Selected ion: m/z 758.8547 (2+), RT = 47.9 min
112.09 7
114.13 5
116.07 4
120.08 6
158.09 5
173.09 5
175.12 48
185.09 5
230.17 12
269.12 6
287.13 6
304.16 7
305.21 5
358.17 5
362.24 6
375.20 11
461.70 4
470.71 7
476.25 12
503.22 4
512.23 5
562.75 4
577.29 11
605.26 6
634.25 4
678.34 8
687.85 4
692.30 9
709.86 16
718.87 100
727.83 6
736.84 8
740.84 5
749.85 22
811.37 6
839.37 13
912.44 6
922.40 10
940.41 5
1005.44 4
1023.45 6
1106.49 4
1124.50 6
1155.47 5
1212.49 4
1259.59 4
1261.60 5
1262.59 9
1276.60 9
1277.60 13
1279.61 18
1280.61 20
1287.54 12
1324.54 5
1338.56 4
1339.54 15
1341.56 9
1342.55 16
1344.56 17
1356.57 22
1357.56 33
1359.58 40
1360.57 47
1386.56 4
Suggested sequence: (+304.21)-GY(+79.97)SFTTTAER [confident]
Chemical formula: C57[13C]7H99N14[15N]2O24P
Matched intensity: 33%
Bonds covered: 9 of 9
Neutral mass: 1515.695 Da
Fragment ions:
  112.09 Imm-R-NH3
  120.08 Imm-F
  158.09 y1-NH3
  175.12 y1
  287.13 y2-NH3
  304.16 y2
  305.21 whole tag
  358.17 y3-NH3
  362.24 b1
  375.20 y3
  476.25 y4
  577.29 y5
  605.26 b2
  678.34 y6
  692.30 b3
  709.86 parent-H3PO4++
  749.85 parent-H2O++
  811.37 a4
  839.37 b4
  912.44 y8
  922.40 b5-H2O
  940.41 b5
  1023.45 b6-H2O
  1124.50 b7-H2O
  1155.47 y9

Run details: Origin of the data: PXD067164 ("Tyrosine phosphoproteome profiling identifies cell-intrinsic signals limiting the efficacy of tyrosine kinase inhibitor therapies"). Origin (species): Homo sapiens. Urea lysis, reduction/alkylation, trypsin digestion, C18 desalting, TMTpro labelling and pooling, anti-phosphotyrosine (4G10, PT-66) immunoprecipitation plus Fe-NTA enrichment; 140-min C18 nanoLC gradient, DDA on Orbitrap Exploris 480. Sample conditions: material: cultured cancer cells; medium: RPMI-1640 with 10% FBS; extract: phosphotyrosine peptide immunoprecipitation then Fe-NTA enrichment. The protease used was trypsin. Setup: Orbitrap Exploris 480, HCD.